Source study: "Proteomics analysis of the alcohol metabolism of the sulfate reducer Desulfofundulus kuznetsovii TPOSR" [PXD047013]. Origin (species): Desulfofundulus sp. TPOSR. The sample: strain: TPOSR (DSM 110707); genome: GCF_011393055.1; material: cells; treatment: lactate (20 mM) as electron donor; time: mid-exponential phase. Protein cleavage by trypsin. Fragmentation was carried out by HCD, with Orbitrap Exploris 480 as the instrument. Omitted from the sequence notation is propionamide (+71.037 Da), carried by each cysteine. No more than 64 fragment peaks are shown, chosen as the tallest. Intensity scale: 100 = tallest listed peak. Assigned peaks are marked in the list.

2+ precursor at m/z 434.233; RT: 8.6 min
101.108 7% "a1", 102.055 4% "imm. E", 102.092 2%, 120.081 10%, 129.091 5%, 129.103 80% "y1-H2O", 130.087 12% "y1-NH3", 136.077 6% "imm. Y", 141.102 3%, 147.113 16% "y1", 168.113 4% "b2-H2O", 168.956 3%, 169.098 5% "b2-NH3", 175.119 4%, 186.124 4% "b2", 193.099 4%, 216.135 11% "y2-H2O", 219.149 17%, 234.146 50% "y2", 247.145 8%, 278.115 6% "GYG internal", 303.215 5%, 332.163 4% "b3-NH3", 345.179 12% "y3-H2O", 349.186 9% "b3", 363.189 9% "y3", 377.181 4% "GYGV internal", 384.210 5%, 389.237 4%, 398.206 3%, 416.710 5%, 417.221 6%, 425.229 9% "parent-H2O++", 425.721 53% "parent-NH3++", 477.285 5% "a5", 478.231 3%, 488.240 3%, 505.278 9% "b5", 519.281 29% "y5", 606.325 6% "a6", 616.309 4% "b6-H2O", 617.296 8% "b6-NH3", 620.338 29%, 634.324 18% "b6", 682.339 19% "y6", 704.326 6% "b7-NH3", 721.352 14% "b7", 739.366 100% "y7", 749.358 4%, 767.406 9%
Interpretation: KGYGVESK
Confidence: very strong, 99%
Competing matches: none
PTMs: none
Molecular formula: C38H62N10O13
Monoisotopic mass: 866.4498 Da
Bond coverage: 6 of 7
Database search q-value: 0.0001
From protein: succinate dehydrogenase (SAMN02745219_01469, A0A1M6FHB4)
Observed mass: 866.451 Da